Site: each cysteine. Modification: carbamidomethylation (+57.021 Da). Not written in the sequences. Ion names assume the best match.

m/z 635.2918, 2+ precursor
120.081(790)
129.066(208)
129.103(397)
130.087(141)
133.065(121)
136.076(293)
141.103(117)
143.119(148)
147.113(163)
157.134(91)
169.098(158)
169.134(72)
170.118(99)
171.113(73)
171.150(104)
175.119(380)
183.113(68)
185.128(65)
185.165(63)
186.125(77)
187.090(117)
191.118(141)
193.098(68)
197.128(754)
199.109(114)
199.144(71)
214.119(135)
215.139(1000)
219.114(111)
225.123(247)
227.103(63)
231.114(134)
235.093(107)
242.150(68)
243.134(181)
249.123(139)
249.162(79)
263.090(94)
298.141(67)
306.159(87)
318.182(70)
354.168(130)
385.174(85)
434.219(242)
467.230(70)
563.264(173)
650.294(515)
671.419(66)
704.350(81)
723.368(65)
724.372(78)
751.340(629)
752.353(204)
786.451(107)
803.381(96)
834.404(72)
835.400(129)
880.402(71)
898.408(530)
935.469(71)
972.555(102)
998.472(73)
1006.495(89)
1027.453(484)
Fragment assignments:
ion	m/z
a2	215.14
imm. F	120.08
y6	751.34
y7	898.41
y5	650.29
y8	1027.45
y1	175.12
b2-H2O	225.12
y3	434.22
b2	243.13
y4	563.26
FT internal	249.12
FT-H2O internal	231.11
b3-H2O	354.17
y2	306.16
y7-H2O	880.40
Candidate peptides: {"EIEFTSEQMR": "99%"}
Calculated monoisotopic mass: 1268.5707 Da | Mass error: -1.3 ppm | Order taken from the database: E1-I2

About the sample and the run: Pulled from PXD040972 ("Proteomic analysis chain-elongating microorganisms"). Recorded for this sample: organism: Clostridium kluyveri-dominated enrichment culture; material: cell pellet; medium: mineral medium. Digested with trypsin. Fragment spectra were generated by HCD and measured on Q Exactive.